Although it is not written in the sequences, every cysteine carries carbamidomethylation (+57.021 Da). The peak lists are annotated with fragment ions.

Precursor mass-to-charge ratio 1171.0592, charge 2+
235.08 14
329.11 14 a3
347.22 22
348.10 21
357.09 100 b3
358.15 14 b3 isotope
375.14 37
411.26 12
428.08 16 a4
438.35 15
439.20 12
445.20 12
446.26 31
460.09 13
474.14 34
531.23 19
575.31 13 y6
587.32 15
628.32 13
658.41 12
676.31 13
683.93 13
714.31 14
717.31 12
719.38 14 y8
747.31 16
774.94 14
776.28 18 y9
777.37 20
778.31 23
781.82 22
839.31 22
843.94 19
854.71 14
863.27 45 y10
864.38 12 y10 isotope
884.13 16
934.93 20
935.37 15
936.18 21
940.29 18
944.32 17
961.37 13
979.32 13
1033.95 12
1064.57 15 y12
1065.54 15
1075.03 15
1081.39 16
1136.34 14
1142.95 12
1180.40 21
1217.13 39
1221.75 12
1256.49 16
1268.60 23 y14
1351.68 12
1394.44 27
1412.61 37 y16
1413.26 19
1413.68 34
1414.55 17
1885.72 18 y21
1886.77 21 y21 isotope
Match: LDQVPGGYVGSGFSNSGGSNGASVK, probability 90%
Chemical formula: C99H153N29O37; Monoisotopic mass: 2340.0982 Da; Precursor mass error: +2.4 ppm; Intensity explained: 29%; Backbone bonds with an ion: 9 of 24; Protein match: Phycobiliprotein ApcE (Tery_2209, Q112Y6); Species: Trichodesmium erythraeum; Residues the ladder does not order: L1-Q3, P5-V9, G10-S11, G12-F13, S14-N15, G18-S19, N20-K25

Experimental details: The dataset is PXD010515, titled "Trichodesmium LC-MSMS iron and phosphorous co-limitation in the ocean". This one is from Trichodesmium erythraeum IMS101. The sample: strain: IMS101. The digestion used trypsin. Instrument for these spectra: Orbitrap Fusion. Low-resolution MS/MS; allow 0.5 m/z on fragment masses.